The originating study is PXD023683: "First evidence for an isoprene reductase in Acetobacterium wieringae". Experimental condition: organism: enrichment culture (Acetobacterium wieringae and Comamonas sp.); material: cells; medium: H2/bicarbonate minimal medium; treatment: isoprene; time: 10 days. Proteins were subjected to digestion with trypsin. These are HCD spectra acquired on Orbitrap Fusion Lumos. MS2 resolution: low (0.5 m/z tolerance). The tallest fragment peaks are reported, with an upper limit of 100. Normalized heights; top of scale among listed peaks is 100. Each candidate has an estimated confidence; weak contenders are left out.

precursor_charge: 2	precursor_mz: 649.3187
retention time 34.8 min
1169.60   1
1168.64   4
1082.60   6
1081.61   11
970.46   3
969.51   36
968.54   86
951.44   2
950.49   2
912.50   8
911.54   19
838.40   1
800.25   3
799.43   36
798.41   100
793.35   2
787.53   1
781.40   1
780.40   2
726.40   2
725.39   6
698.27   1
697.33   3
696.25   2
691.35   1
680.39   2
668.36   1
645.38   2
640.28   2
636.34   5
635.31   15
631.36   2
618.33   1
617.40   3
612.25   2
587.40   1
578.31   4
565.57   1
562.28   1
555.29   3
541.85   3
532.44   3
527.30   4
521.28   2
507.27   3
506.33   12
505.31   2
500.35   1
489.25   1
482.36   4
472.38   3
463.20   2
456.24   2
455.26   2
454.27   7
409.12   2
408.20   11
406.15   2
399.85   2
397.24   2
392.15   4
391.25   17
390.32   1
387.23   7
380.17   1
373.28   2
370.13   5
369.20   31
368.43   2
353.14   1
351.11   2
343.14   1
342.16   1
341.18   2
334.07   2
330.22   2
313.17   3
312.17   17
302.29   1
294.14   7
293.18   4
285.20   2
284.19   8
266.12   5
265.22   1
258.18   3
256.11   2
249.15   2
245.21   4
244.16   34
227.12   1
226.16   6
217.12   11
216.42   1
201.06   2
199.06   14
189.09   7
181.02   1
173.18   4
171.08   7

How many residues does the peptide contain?
The peptide has 11 residues.

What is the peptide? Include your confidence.
ESIGIYEDFPK (99%)

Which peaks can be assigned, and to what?
* 189.09 = a2
* 199.06 = b2-18
* 217.12 = b2
* 226.16 = y2-18
* 244.16 = y2
* 312.17 = b3-18
* 369.20 = b4-18
* 370.13 = b4-18 13C
* 387.23 = b4
* 391.25 = y3
* 392.15 = y3 13C
* 456.24 = y7^2+
* 472.38 = a5
* 482.36 = b5-18
* 506.33 = y4
* 507.27 = y4 13C
* 617.40 = y5-18
* 635.31 = y5
* 636.34 = y5 13C
* 798.41 = y6
* 799.43 = y6 13C
* 911.54 = y7
* 912.50 = y7 13C
* 950.49 = y8-18
* 968.54 = y8
* 969.51 = y8 13C
* 1081.61 = y9
* 1082.60 = y9 13C
* 1168.64 = y10
* 1169.60 = y10 13C

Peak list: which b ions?
b2 and b4.

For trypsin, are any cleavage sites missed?
None were missed.

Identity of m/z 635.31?
m/z 635.31 is assigned as y5, that is, the last 5 residues (EDFPK), charge 1+.

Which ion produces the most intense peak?
The peak at m/z 798.41 is assigned to y6, which represents the last 6 residues (YEDFPK), charge 1+.